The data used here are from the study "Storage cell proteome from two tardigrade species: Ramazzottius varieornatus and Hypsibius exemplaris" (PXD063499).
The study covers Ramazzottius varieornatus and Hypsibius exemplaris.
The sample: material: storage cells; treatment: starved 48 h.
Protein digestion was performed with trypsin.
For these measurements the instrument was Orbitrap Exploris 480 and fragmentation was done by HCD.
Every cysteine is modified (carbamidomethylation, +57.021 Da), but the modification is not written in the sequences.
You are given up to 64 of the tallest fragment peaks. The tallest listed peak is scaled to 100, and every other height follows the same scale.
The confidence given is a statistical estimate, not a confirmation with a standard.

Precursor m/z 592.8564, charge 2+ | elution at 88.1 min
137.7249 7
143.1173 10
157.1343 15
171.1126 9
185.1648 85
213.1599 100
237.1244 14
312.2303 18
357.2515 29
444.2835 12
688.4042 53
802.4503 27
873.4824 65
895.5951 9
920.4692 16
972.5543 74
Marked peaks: 357.25 [y3 +PLK], 444.28 [y4 +S], 688.40 [y6 +PF], 802.45 [y7 +N], 873.48 [y8 +A], 972.55 [y9 +V], 213.16 [b2 +VL], 312.23 [b3 +V], 185.16 [a2], 143.12 [VA-CO internal], 171.11 [VA internal]
Leading candidate: VLVANPFSPLK
Confidence: almost certain
Mods: none
Molecular formula: C57H93N13O14
Matched intensity: 89%
Bond coverage: 6 of 10
Protein: NIPSNAP domain-containing protein (RvY_10140-1, A0A1D1VBT0)
Protein positions: 301-311
Residues the ladder does not order: V1-L2, P6-F7, P9-K11